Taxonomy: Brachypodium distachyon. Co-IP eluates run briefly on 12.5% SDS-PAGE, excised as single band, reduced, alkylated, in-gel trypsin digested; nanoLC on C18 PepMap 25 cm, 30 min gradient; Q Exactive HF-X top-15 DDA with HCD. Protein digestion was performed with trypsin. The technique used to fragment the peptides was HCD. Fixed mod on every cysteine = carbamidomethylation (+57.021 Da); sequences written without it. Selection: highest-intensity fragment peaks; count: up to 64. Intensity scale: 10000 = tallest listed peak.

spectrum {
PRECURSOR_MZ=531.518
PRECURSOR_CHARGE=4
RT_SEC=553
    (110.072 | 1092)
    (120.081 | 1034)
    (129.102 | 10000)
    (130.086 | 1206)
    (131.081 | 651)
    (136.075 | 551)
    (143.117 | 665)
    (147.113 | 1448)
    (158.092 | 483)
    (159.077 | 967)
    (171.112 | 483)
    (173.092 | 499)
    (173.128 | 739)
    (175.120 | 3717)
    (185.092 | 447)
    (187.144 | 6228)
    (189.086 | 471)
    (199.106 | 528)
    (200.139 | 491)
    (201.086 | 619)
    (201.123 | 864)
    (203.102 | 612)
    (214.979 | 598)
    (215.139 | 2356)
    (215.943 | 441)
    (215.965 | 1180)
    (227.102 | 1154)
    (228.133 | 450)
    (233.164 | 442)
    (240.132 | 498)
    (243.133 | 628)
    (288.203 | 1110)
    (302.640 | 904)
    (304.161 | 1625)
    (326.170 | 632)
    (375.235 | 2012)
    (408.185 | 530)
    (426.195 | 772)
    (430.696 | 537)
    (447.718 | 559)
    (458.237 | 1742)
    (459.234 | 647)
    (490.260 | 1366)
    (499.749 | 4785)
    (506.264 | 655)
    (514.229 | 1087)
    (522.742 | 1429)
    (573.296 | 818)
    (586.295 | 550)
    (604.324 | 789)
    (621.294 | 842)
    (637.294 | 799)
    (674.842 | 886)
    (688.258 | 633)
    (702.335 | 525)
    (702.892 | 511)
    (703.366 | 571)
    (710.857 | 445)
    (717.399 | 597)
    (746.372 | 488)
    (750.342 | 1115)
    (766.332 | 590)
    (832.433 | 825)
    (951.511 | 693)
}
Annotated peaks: 147.113 y1; 604.324 y5; 832.433 y7; 215.139 b2; 129.102 y1-H2O; 130.086 y1-NH3; 637.294 b13-H2O++; 187.144 a2
First choice: TITTDTKDGASAEDLEEAKK
ID confidence: 0.60